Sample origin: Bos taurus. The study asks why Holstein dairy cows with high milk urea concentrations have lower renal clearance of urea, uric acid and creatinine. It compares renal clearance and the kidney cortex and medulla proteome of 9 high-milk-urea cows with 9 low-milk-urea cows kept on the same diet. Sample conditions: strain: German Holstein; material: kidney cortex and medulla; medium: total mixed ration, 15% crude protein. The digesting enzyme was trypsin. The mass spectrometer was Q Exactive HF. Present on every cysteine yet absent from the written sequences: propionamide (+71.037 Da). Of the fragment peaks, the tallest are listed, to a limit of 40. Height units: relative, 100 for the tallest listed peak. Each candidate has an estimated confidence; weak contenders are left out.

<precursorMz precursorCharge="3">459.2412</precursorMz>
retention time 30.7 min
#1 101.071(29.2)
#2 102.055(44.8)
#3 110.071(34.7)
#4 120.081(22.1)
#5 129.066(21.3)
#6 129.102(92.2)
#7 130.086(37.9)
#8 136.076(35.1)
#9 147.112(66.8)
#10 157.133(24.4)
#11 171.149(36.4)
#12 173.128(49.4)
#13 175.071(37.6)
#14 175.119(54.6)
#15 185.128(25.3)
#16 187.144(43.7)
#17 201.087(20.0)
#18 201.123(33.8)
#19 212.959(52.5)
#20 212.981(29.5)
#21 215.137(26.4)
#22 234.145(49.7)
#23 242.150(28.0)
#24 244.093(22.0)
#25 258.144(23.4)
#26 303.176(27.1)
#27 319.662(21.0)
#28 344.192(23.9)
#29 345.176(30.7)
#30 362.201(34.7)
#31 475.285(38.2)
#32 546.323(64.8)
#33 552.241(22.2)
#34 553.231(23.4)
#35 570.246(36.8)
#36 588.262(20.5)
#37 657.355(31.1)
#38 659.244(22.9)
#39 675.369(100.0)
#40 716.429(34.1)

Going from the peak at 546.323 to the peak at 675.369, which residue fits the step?
The distance between the peaks is 129.046, which fits the residue mass of glutamate (E), 129.043.

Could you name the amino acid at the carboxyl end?
Lysine, i.e. K.

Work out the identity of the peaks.
147.11: y1 +K; 234.15: y2 +S; 362.20: y3 +Q; 475.29: y4 +I; 546.32: y5 +A; 675.37: y6 +E; 258.14: b2 +EK; 588.26: b5 +ENS; 129.10: y1-H2O; 130.09: y1-NH3; 344.19: y3-H2O; 345.18: y3-NH3; 657.36: y6-H2O; 570.25: b5-H2O; 102.06: a1; 157.13: int. AI-CO; 173.13: int. SL-CO; 185.13: int. AI; 201.09: int. EA; 201.12: int. SL; 242.15: int. IQ; 244.09: int. EN; 101.07: Q immonium

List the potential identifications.
EKENSLEAIQSK [99%]

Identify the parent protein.
CAP-Gly domain containing linker protein 1 (CLIP1, A0A3Q1MMB2), residues 694 to 705.

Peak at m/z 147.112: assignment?
At m/z 147.112 the ion is y1, which denotes the last residue (K), charge 1+.

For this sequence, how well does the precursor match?
With a calculated m/z of 459.2403, the error comes to +2.0 ppm.

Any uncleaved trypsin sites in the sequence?
The chain stayed uncut after K2, which makes 1.